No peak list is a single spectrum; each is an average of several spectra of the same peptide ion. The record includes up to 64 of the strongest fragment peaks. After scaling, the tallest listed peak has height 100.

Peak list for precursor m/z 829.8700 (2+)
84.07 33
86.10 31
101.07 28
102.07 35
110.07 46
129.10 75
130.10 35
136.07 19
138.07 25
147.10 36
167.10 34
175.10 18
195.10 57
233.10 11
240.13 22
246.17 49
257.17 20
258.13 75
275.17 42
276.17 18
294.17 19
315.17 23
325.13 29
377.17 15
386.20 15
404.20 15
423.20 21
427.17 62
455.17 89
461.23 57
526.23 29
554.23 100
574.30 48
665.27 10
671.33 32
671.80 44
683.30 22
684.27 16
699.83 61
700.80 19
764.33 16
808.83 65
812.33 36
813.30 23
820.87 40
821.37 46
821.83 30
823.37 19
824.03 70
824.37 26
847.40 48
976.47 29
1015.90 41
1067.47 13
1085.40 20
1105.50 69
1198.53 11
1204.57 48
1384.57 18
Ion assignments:
y2 +QK 275.17
y3 +E 404.20
y4 +G 461.23
y5 +L 574.30
y8 +GSE 847.40
y9 +E 976.47
y10 +E 1105.50
y11 +V 1204.57
y12^2 +H 671.33
y13^2 +G 699.83
y14^2 +E 764.33
b4 455.17
b5 +V 554.23
b6 +E 683.30
b7 +E 812.33
b10 +GSE 1085.40
b11 +L 1198.53
b13 +GE 1384.57
y1-H2O 129.10
y3-H2O 386.20
b6-H2O 665.27
a2 233.10
precursor-H2O^2 820.87
precursor-NH3^2 821.37
int EGHV 423.20
y2 iso1 276.17
Leading candidate: MEGHVEEGSELGEQK (99%)
Molecular formula: C67H107N19O28S
Monoisotopic mass: 1657.7254 Da
From protein: Sodium/glucose cotransporter 2 (Slc5a2, P53792)
Position in protein: 1-15

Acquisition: The specimen is from Rattus norvegicus. Dissociation method: CID.